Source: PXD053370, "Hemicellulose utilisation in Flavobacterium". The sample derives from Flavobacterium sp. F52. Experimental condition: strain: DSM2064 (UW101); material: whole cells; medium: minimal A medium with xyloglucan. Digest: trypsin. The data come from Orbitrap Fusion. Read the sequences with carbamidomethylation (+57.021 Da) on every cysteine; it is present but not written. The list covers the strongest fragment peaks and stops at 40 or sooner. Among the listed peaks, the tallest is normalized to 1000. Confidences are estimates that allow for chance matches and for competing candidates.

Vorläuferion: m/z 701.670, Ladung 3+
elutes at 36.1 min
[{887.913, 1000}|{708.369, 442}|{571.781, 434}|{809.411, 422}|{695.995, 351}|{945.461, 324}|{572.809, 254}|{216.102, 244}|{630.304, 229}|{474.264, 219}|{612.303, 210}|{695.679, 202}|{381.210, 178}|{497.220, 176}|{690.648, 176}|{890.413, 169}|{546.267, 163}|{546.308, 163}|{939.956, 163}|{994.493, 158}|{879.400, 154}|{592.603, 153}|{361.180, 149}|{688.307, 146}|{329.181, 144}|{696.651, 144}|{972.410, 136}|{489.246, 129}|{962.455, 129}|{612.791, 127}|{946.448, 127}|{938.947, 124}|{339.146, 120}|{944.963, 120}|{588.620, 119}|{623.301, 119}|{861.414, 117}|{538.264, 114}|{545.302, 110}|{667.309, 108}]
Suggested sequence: TNLPTAIHADVDWNMYNK
Estimated confidence: 0.60
Also possible: none
Observed mass: 2101.988 Da
Assigned peaks: 887.913 = y15++; 216.102 = b2; 329.181 = b3; 879.400 = y15-NH3++; 695.679 = p-H2O+++; 695.995 = p-NH3+++